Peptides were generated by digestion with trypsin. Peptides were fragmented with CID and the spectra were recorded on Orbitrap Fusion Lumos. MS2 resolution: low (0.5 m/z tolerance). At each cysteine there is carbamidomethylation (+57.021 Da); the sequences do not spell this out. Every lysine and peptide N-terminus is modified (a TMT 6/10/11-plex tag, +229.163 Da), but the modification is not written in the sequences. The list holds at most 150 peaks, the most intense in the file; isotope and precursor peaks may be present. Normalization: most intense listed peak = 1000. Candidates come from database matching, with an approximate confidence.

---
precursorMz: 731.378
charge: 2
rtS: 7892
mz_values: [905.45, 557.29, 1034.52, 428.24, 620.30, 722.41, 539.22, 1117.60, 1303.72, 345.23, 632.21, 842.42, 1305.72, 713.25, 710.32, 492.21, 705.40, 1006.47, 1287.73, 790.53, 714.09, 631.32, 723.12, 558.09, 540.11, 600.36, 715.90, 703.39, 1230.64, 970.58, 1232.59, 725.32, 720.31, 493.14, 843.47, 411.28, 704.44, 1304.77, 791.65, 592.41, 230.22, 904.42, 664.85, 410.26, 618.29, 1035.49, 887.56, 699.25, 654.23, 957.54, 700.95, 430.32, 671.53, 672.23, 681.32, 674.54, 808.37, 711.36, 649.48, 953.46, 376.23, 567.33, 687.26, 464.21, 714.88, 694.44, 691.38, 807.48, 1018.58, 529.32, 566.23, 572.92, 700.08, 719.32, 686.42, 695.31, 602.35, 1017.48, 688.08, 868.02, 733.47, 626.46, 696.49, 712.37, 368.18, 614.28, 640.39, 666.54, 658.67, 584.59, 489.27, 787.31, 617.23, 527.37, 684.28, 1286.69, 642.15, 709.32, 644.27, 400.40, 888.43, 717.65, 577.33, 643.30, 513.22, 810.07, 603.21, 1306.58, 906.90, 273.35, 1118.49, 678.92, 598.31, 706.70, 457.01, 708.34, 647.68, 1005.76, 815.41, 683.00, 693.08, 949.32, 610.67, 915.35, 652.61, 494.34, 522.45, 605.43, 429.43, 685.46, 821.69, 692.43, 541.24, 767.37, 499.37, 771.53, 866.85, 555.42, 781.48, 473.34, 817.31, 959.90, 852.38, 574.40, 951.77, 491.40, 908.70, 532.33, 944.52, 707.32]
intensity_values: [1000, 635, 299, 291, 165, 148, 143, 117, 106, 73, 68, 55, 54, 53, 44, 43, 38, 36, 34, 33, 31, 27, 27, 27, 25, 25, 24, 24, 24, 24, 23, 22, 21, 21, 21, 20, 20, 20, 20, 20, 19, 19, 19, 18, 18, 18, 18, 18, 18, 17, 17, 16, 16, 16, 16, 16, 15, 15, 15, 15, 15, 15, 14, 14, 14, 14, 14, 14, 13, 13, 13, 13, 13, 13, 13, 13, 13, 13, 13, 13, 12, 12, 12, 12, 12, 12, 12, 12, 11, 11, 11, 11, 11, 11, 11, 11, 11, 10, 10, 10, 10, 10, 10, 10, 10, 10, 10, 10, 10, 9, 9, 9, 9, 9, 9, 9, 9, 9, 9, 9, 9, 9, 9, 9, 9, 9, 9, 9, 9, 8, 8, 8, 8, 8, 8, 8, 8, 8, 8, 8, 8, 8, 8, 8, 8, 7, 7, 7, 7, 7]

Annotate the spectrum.
428.24 y4, 557.29 y5 +E, 842.42 y8 +IGD, 970.58 y9 +Q, 1117.60 y10 +F, 345.23 b1 +D, 492.21 b2 +F, 620.30 b3 +Q, 790.53 b5 +IG, 905.45 b6 +D, 1034.52 b7 +E, 1230.64 b9 +PV, 1287.73 b10 +G, 411.28 y4-NH3, 539.22 y5-H2O, 592.41 a3, 705.40 a4, 1006.47 a7, 722.41 precursor-H2O(2+), 429.43 y4 isotope, 540.11 y5-H2O isotope, 791.65 b5 isotope, 843.47 y8 isotope, 1035.49 b7 isotope, 1118.49 y10 isotope

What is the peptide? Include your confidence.
DFQIGDEPVGR
How sure: 0.99